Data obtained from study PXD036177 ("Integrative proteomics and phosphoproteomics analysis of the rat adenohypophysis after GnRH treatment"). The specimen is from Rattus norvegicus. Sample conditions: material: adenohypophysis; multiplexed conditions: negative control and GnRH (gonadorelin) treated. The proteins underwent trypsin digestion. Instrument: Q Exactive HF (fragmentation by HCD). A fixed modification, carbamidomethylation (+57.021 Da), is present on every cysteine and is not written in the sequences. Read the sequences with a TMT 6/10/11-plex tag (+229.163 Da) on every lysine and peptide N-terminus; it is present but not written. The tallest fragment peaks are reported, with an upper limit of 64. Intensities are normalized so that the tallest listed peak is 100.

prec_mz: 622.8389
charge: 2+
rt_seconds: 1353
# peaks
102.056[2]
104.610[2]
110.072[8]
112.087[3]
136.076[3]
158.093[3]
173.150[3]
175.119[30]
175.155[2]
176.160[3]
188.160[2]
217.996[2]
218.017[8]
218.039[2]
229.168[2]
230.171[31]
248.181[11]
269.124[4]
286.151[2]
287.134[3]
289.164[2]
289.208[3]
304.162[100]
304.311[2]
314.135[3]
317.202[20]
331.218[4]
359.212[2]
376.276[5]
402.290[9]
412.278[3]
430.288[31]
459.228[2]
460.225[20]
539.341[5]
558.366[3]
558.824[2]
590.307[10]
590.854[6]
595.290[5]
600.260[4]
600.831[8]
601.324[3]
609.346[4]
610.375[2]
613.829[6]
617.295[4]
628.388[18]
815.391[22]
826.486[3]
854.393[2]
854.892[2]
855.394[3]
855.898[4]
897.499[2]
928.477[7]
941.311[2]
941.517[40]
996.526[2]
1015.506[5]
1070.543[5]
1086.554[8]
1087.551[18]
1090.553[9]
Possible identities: {"SLPTPTDER": "99%"}
Modified residues: only the fixed ones | Formula: C50[13C]4H90N13[15N]O19 | Calculated mass: 1243.6611 Da | Mass error: +1.7 ppm | Explained intensity: 64% | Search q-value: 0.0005 | Observed mass: 1243.663 Da
Peak labels:
imm. E	102.056
imm. R-NH3	112.087
y1-NH3	158.093
y1	175.119
whole tag	230.171
y2-H2O	286.151
y2-NH3	287.134
a1	289.208
y2	304.162
int(PTD)	314.135
b1	317.202
a2	402.290
b2-H2O	412.278
b2	430.288
y5-NH3	600.260
b4-H2O	610.375
prec-H2O²⁺	613.829
y5	617.295
b4	628.388
y7	815.391
b6	826.486
y8	928.477
b7	941.517